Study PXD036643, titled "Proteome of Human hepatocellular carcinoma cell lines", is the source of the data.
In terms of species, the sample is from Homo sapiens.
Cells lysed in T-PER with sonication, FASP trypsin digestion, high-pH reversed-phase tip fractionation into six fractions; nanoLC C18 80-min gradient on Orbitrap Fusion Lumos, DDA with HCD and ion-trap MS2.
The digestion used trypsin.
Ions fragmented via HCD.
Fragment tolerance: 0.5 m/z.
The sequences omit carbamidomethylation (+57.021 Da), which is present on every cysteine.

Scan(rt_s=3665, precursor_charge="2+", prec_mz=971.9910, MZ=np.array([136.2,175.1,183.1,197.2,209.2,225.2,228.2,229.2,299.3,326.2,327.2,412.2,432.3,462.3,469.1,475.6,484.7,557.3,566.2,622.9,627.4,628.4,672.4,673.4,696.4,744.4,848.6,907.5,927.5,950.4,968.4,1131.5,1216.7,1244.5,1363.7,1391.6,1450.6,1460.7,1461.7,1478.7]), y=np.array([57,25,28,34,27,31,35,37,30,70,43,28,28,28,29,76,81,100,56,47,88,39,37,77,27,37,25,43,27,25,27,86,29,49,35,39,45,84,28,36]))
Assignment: RTHNGESVSYLFSHVPL, probability 90%
Precursor mass error: -1.2 ppm; Matched intensity: 40%; Backbone bonds with an ion: 7 of 16
Peak assignments:
y2: 229.2
b5: 566.2
b9: 968.4
b9^2: 484.7
b10: 1131.5
b11: 1244.5
b11^2: 622.9
b12: 1391.6
b12^2: 696.4
b13: 1478.7
b8-H2O^2: 432.3
b9-H2O: 950.4
b13-H2O: 1460.7
a11: 1216.7
immonium Y: 136.2